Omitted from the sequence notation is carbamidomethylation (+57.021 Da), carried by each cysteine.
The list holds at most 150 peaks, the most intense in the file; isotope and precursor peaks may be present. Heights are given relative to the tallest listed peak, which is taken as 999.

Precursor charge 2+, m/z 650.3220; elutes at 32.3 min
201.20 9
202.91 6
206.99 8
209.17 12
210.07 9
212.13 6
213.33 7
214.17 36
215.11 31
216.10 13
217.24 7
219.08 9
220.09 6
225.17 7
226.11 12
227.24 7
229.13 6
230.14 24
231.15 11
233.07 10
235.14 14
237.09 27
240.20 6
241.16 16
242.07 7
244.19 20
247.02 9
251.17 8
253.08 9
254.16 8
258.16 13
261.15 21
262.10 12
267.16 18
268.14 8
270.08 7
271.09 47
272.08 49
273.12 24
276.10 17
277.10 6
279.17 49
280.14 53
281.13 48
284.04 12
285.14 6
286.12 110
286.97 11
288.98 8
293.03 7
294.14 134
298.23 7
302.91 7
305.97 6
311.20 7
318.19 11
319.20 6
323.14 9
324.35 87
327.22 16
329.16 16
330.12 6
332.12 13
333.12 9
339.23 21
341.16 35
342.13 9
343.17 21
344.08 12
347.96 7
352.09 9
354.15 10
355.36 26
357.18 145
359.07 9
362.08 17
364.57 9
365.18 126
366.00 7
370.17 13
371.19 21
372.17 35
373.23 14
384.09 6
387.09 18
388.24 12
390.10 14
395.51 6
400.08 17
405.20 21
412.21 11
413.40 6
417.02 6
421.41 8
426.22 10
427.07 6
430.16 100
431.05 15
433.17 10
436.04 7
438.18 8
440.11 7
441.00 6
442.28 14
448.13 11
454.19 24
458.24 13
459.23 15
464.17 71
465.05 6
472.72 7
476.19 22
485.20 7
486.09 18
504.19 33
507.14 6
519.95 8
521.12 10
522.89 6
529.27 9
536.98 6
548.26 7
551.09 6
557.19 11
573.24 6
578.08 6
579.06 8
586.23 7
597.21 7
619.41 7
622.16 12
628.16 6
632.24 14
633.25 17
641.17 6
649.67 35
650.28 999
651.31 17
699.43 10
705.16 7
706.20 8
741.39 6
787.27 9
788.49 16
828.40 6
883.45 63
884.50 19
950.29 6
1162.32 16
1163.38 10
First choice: GGNGMPSGLVPADK
Estimated probability: 90%
Chemical formula: C54H90N16O19S; Theoretical neutral mass: 1298.6289 Da; Cleavages seen: 6 of 13; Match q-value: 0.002; Source protein: Cytochrome c-550 (cccA, P24469); Position in protein: 95-108; Species: Bacillus subtilis; Measured neutral mass: 1298.629 Da; Residues whose order the peaks leave open: G1-N3, P6-S7, G8-L9, P11-K14
Ions assigned: [(430.16, "y4"), (529.27, "y5"), (699.43, "y7"), (883.45, "y9"), (442.28, "y9^2"), (229.13, "b3"), (286.12, "b4"), (417.02, "b5"), (244.19, "y2-H2O"), (412.21, "y4-H2O"), (212.13, "b3-NH3"), (400.08, "b5-NH3"), (258.16, "a4"), (486.09, "a6"), (431.05, "y4 M+1"), (884.50, "y9 M+1")]

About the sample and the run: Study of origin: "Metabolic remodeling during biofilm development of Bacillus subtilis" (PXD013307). The sample was prepared from Bacillus subtilis subsp. subtilis NCIB 3610 = ATCC 6051 = DSM 10. Sample conditions: strain: NCIB 3610; material: pellicle biofilm cells; time: 28 h. Digestion enzyme: trypsin. Tandem mass spectra were obtained by HCD. Fragment masses are of low resolution, good to about 0.5 m/z.